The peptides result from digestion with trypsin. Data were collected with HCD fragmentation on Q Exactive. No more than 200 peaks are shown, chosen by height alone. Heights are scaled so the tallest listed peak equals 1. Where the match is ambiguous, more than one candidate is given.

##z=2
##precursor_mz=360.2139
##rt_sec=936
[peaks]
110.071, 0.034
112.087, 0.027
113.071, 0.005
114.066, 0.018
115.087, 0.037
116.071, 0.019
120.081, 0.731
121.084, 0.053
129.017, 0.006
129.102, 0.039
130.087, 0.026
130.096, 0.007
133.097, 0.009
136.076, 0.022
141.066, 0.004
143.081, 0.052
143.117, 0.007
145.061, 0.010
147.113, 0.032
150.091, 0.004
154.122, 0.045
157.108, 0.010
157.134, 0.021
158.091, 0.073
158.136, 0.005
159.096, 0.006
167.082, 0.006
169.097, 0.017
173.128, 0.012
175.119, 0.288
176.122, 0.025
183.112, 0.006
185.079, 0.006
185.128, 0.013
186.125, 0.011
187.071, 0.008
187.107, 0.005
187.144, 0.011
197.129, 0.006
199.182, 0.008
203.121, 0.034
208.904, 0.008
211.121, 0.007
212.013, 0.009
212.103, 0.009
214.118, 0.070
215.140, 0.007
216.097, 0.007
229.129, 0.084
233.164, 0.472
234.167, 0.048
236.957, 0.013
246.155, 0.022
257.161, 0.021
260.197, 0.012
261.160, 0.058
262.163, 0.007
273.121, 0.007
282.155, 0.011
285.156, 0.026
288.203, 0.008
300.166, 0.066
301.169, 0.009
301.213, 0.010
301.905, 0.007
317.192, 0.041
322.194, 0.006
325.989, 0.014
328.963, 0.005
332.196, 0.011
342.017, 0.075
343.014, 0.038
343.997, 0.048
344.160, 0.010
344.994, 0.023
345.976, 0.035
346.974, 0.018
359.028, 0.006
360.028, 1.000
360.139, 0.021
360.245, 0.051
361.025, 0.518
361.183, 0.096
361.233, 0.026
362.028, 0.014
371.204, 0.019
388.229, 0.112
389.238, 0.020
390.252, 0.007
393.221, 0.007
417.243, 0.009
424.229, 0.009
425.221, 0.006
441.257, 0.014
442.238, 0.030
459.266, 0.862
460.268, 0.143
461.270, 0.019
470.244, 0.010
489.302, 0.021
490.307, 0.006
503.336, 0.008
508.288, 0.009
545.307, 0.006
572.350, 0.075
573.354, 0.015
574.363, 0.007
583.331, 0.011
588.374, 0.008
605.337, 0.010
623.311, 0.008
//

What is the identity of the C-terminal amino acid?
It is arginine (R).

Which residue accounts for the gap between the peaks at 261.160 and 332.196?
That is a gap of 71.036, so it matches alanine (A) (residue mass 71.037).

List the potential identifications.
FIAAAAR
ID confidence: 0.98

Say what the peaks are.
112.087 Imm-R-NH3, 115.087 internal-AA-CO, 120.081 Imm-F, 121.084 Imm-F isotope, 143.081 internal-AA, 157.108 y1-H2O, 157.134 internal-IA-CO, 158.091 y1-NH3, 158.136 internal-IA-CO isotope, 159.096 y1-NH3 isotope, 175.119 y1, 176.122 y1 isotope, 185.128 internal-IA, 214.118 internal-AAA, 229.129 y2-NH3, 233.164 a2, 234.167 a2 isotope, 246.155 y2, 261.160 b2, 262.163 b2 isotope, 285.156 internal-AAAA, 300.166 y3-NH3, 301.169 y3-NH3 isotope, 317.192 y3, 332.196 b3, 371.204 y4-NH3, 388.229 y4, 442.238 y5-NH3, 459.266 y5, 460.268 y5 isotope, 461.270 y5 2nd isotope, 545.307 b6, 572.350 y6, 573.354 y6 isotope

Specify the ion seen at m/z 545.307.
At m/z 545.307: b6, corresponding to the first 6 residues (FIAAAA), charge 1+.